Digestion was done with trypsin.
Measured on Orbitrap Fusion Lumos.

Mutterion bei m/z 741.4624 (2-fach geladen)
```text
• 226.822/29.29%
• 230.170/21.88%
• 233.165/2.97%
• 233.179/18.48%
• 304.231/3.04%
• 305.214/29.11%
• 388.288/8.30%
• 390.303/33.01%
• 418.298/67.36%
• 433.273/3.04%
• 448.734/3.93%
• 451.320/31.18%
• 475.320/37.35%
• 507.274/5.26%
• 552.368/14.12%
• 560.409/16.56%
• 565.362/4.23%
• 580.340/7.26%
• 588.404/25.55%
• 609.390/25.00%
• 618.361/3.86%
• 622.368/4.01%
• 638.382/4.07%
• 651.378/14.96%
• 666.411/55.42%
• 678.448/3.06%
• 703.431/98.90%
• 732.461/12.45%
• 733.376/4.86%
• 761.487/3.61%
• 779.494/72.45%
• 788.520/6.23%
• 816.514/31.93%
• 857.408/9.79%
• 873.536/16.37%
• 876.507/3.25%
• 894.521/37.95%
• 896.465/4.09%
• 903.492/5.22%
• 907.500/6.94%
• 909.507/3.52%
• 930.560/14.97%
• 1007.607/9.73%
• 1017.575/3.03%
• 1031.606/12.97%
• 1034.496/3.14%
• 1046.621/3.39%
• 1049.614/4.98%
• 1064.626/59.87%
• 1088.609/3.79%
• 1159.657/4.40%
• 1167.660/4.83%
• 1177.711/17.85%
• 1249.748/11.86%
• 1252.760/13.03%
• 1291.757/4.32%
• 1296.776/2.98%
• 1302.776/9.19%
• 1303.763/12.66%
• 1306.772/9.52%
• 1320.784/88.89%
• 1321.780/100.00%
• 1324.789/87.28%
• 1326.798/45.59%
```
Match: (+304.21)-IGIDLGGTK(+304.21)
Posterior probability: 0.50
Other possibilities: (+304.21)-IGLDLGGTK(+304.21) (0.50)
I/L variants: identical fragment masses.
Fragment matches for the leading candidate:
451.320,y1
552.368,y2
609.390,y3
666.411,y4
779.494,y5
894.521,y6
1007.607,y7
1064.626,y8
418.298,b1
475.320,b2
588.404,b3
703.431,b4
816.514,b5
873.536,b6
930.560,b7
1031.606,b8
761.487,y5-H2O
876.507,y6-H2O
1046.621,y8-H2O
390.303,a1
560.409,a3
788.520,a5
732.461,parent-H2O^2
305.214,intact tag